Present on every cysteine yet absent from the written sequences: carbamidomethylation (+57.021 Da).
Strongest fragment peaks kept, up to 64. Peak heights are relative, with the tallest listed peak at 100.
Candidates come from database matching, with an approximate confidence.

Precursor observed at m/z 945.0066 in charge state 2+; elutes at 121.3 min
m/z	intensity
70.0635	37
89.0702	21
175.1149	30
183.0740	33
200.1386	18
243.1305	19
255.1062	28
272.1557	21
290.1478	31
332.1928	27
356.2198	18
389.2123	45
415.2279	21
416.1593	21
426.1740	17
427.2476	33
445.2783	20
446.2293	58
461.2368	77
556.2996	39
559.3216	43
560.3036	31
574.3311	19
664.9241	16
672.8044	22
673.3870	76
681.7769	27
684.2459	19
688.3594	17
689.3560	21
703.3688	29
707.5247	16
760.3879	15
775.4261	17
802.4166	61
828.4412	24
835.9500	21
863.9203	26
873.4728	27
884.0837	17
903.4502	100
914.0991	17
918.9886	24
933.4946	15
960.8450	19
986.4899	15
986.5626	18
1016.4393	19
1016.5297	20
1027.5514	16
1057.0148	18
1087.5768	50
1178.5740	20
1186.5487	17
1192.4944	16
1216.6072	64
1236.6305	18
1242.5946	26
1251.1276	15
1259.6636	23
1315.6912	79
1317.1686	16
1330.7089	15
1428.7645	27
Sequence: FALEIVEAITNEIGVDR (99%)
Modified residues: none
Calculated monoisotopic mass: 1887.9942 Da
Precursor error: +2.4 ppm
Explained intensity: 49%
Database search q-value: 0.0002
Protein match: Putative 12-oxophytodienoate reductase 11 (L484_014299, W9S0R4)
Location: 215-231
Precursor neutral mass: 1887.999 Da
Peaks accounted for:
290.1478 y2
389.2123 y3
446.2293 y4
559.3216 y5
688.3594 y6
802.4166 y7
903.4502 y8
1016.5297 y9
1087.5768 y10
1216.6072 y11
1315.6912 y12
1428.7645 y13
835.9500 y15++
332.1928 b3
461.2368 b4
574.3311 b5
673.3870 b6
873.4728 b8
986.5626 b9
1330.7089 b12
356.2198 int. LEI

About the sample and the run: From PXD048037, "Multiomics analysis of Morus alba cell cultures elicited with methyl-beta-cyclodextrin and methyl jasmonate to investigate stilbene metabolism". This sample is of Morus alba origin. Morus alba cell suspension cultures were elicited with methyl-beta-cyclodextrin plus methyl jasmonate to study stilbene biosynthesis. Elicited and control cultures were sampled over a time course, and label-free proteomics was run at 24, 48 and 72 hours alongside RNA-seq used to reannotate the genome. Sample conditions: material: suspension culture cells; extract: total protein, phenol extraction, tryptic digest. Digestion of the proteins employed trypsin. Fragmentation by CID; spectra measured on 6550 iFunnel Q-TOF LC/MS.